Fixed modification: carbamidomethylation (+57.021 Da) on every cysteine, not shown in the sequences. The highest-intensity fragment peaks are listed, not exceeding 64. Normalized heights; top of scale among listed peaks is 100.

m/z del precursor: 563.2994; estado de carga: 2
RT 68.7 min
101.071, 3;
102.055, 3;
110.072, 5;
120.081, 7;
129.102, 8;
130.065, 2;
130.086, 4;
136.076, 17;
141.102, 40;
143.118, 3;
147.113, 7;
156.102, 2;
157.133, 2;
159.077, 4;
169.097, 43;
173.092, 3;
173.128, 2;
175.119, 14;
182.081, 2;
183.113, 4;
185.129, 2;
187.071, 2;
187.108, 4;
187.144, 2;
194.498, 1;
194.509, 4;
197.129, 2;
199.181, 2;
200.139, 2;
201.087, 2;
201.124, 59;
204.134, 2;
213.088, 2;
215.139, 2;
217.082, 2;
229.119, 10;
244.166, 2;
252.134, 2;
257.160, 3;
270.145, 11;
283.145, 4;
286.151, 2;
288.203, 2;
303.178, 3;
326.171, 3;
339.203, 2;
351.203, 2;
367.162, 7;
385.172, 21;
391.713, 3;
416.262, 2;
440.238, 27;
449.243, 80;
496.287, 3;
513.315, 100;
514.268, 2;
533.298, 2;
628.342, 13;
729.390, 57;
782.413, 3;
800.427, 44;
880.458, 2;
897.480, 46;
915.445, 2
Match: N[+0.9840]LPATDPLQR, firm, 99%
Modifications: deamidation on N1
Monoisotopic mass: 1124.5826 Da
Precursor mass error: +1.5 ppm
Matched intensity: 83%
Bonds covered: 8 of 9
Protein: Extracellular matrix protein 1 (ECM1, Q16610)
Location: 324-333
Protein's organism: Homo sapiens
Order taken from the database: N1-L2
Assigned peaks:
immonium Q 101.07
internal-PA-CO 141.10
internal-PA 169.10
internal-AT 173.09
y1 175.12
a2 201.12
internal-DP 213.09
internal-TD 217.08
b2 229.12
internal-PAT-H2O 252.13
internal-PAT 270.15
y2-NH3 286.15
y2 303.18
b3 326.17
internal-PLQ 339.20
internal-PATD 385.17
y7-H2O(2+) 391.71
y3 416.26
y8-H2O(2+) 440.24
y8(2+) 449.24
y4-NH3 496.29
y4 513.32
y5 628.34
y6 729.39
y7-H2O 782.41
y7 800.43
y8-NH3 880.46
y8 897.48

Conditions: Sample species: Homo sapiens. Sample details: material: saliva; clinical group: healthy; fraction: 8. Proteins were proteolysed with trypsin. For these spectra the fragmentation method was HCD.